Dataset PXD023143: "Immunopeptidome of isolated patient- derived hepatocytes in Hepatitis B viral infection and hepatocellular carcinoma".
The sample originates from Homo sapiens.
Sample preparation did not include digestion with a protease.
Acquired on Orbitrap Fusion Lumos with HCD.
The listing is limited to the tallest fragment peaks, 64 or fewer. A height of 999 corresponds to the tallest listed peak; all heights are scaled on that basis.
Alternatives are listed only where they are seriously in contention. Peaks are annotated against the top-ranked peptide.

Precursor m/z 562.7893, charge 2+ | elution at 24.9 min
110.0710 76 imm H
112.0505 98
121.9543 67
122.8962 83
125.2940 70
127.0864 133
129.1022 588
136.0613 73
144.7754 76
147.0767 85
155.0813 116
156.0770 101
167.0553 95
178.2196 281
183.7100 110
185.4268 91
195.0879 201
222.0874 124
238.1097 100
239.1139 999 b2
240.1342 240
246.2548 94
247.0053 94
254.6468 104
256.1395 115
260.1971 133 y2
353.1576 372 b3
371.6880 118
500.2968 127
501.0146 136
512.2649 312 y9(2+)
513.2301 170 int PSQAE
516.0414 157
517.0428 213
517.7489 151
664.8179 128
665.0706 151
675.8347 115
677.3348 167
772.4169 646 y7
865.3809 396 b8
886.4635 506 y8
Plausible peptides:
* THNPSQAEKL, probability 90%
Formula: C47H77N15O17
Mass error: +1.7 ppm
Share of listed intensity explained: 44%
Cleavages seen: 4 of 9
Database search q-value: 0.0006
Taxon: Homo sapiens
Neutral mass: 1123.564 Da
Stretches of unproven order: P4-E8, K9-L10